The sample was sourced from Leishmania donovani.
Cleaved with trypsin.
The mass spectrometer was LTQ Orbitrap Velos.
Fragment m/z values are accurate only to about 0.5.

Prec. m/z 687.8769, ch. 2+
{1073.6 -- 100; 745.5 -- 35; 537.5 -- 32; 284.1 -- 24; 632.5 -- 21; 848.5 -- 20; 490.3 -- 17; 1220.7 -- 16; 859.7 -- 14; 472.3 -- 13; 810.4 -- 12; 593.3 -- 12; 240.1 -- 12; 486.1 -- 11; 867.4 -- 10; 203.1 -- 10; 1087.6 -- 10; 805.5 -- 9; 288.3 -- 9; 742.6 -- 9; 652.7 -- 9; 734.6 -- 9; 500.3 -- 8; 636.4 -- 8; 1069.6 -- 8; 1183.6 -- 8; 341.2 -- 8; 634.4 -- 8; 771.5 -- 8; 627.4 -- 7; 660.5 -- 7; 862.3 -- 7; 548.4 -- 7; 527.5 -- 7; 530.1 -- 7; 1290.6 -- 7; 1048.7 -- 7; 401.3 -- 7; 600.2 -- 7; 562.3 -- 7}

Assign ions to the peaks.
288.3 -> y2; 401.3 -> y3; 548.4 -> y4; 848.5 -> y7; 1073.6 -> y9; 537.5 -> y9^2; 203.1 -> b2; 527.5 -> b5; 1087.6 -> b10; 284.1 -> b3-H2O; 810.4 -> b8-NH3; 1069.6 -> b10-H2O; 1183.6 -> b11-NH3

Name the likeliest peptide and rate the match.
- TTVPQDGQFILR - almost certain

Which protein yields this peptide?
Thioredoxin family protein (CGC20_28360, A0A504X7N8), residues 796 to 807 (not unique: other genes encoding it, 3).

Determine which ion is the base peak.
The m/z 1073.6 peak is y9, meaning the last 9 residues (PQDGQFILR), charge 1+.